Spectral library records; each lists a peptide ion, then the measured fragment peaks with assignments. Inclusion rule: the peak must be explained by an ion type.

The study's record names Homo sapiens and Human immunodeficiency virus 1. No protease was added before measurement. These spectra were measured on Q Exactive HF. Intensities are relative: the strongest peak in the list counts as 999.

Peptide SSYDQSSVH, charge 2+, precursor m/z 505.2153
  136.075 : 999 [imm. Y]
  156.076 : 434 [y1]
  147.076 : 338 [a2]
  175.071 : 297 [b2]
  672.294 : 277 [y6]
  110.071 : 192 [imm. H]
  835.356 : 179 [y7]
  429.209 : 163 [y4]
  223.107 : 142 [internal SY-CO]
  279.097 : 128 [internal YD]
  540.240 : 105 [y5-NH3]
  320.123 : 98 [b3-H2O]
  251.102 : 95 [internal SY]
  557.267 : 84 [y5]
  342.177 : 79 [y3]
  72.081 : 77 [imm. V]
  84.044 : 73 [imm. Q-NH3]
  255.145 : 71 [y2]
Confidence: 99%

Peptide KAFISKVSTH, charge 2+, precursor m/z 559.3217
  1117.633 : 999 [p]
  84.081 : 666 [imm. K-NH3]
  918.502 : 253 [y8]
  989.539 : 188 [y9]
  156.076 : 182 [y1]
  658.350 : 126 [y6]
  110.071 : 119 [imm. H]
  771.434 : 79 [y7]
  200.139 : 77 [b2]
  344.156 : 73 [y3]
  120.081 : 69 [imm. F]
  962.565 : 57 [b9]
  460.291 : 50 [b4]
  86.096 : 46 [imm. L/I]
  101.107 : 44 [a1]
  257.124 : 35 [y2]
  183.112 : 32 [b2-NH3]
Confidence: 99%

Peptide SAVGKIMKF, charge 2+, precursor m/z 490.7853
  72.081 : 999 [imm. V]
  131.082 : 752 [a2]
  159.076 : 686 [b2]
  822.490 : 666 [y7]
  84.081 : 468 [imm. K-NH3]
  120.081 : 434 [imm. F]
  723.422 : 430 [y6]
  166.086 : 417 [y1]
  980.560 : 414 [p]
  86.097 : 336 [imm. L/I]
  425.222 : 294 [y3]
  294.181 : 182 [y2]
  186.124 : 146 [internal GK]
  430.248 : 135 [internal GKIM]
  687.385 : 127 [b7]
  893.526 : 120 [y8]
  556.345 : 113 [b6]
  398.276 : 113 [internal VGKI]
  260.143 : 106 [internal MK]
  258.145 : 104 [b3]
  538.306 : 94 [y4]
  285.192 : 87 [internal VGK]
  666.400 : 83 [y5]
  362.215 : 78 [y6²⁺]
Confidence: 99%

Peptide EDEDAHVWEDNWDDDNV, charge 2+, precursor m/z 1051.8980
  796.309 : 999 [b7]
  1340.503 : 725 [b11]
  159.092 : 622 [imm. W]
  697.242 : 568 [b6]
  982.388 : 480 [b8]
  1526.575 : 477 [b12]
  1111.432 : 454 [b9]
  231.061 : 337 [internal DD]
  346.088 : 309 [internal DDD]
  1093.422 : 293 [b9-H2O]
  964.376 : 287 [b8-H2O]
  1322.490 : 270 [b11-H2O]
  1226.457 : 256 [b10]
  778.299 : 252 [b7-H2O]
  232.129 : 246 [y2]
  679.231 : 239 [b6-H2O]
  230.077 : 226 [internal DN]
  215.103 : 161 [y2-NH3]
  669.246 : 152 [a6]
  1208.448 : 137 [b10-H2O]
  460.132 : 136 [internal DDDN]
  302.113 : 135 [internal WD]
  560.183 : 114 [b5]
  954.392 : 107 [a8]
  531.183 : 105 [internal DNWD]
  345.104 : 105 [internal DDN]
  245.077 : 102 [b2]
Confidence: 99%